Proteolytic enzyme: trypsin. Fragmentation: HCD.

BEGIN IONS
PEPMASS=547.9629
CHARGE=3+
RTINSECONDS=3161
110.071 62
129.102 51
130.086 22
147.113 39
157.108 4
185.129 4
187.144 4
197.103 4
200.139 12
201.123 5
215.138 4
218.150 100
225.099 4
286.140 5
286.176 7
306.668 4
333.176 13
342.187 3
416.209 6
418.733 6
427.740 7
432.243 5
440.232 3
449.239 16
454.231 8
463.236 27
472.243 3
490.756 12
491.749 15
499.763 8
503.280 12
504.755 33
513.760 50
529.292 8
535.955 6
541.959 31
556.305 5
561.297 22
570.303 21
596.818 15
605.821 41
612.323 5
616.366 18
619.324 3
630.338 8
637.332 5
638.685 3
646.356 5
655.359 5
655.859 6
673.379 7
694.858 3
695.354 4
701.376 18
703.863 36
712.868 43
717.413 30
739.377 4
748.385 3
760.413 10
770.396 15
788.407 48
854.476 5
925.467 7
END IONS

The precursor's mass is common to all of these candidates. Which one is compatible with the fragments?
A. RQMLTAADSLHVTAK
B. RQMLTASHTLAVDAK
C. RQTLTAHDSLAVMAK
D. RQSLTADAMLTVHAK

Chosen: B (RQMLTASHTLAVDAK). Tally of matched b and y ions: 8 for A, 22 for B, 4 for C and 4 for D.

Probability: 99%
Matched peaks:
147.113	y1
218.150	y2
333.176	y3
432.243	y4
503.280	y5
616.366	y6
717.413	y7
854.476	y8
427.740	y8^2+
416.209	b3
529.292	b4
630.338	b5
701.376	b6
788.407	b7
925.467	b8
463.236	b8^2+
513.760	b9^2+
570.303	b10^2+
605.821	b11^2+
655.359	b12^2+
712.868	b13^2+
748.385	b14^2+
129.102	y1-H2O
130.086	y1-NH3
200.139	y2-H2O
201.123	y2-NH3
418.733	y8-H2O^2+
612.323	b5-H2O
306.668	b5-H2O^2+
342.187	b6-H2O^2+
770.396	b7-H2O
454.231	b8-H2O^2+
504.755	b9-H2O^2+
561.297	b10-H2O^2+
596.818	b11-H2O^2+
646.356	b12-H2O^2+
703.863	b13-H2O^2+
739.377	b14-H2O^2+
673.379	a6
760.413	a7
541.959	precursor-H2O^3+
185.129	LA internal
187.144	LT-CO internal
197.103	SH-CO internal
215.138	LT internal
225.099	SH internal
286.140	AVD internal
286.176	LTA internal
110.071	imm H
655.859	b12^2+ 13C